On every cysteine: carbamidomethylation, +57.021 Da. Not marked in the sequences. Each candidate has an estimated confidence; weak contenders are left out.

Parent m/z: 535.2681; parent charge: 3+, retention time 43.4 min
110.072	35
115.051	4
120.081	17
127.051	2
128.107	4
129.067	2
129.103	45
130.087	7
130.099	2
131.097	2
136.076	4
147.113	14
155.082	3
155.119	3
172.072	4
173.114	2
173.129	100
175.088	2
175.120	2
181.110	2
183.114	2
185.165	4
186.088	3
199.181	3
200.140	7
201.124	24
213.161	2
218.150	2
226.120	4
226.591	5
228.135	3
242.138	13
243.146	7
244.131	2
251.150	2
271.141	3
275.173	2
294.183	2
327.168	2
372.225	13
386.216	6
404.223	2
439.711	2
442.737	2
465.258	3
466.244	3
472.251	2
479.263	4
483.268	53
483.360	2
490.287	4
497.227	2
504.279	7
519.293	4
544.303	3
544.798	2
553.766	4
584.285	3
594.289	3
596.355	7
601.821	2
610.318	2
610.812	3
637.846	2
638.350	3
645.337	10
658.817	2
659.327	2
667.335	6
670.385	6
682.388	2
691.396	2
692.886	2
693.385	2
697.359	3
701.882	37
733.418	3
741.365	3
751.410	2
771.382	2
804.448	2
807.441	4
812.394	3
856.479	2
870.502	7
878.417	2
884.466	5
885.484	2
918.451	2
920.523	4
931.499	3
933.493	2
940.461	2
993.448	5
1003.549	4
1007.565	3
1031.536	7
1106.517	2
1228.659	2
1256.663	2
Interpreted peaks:
- y1 +K, 147.113
- y2 +F, 294.183
- y4 +GQ, 479.263
- y5 +N[Deamidated], 594.289
- y6 +F, 741.365
- y7 +H, 878.417
- y7^2, 439.711
- y8 +D, 993.448
- y8^2, 497.227
- y9^2 +I, 553.766
- y10^2 +L, 610.318
- y11^2 +N, 667.335
- b2 +GG, 115.051
- b3 +G, 172.072
- b4 +V, 271.141
- y1-H2O, 129.103
- y1-NH3, 130.087
- y11-NH3^2, 658.817
- a4, 243.146
- H immonium, 110.072
- F immonium, 120.081
Call: GGGVNLIDHFN[Deamidated]GQFK
Probability: 0.98
Modified residues: deamidation on N11
Mass error: +2.1 ppm
Explained intensity: 27%
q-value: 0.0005
Observed mass: 1602.782 Da

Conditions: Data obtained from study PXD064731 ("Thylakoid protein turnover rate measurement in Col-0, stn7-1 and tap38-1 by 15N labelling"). Taxon: Arabidopsis thaliana. The sample: strain: Col-0; genotype: wild type; treatment: 15N metabolic labelling. The proteins were cleaved with trypsin. Instrument: Orbitrap Exploris 240; fragmentation: HCD.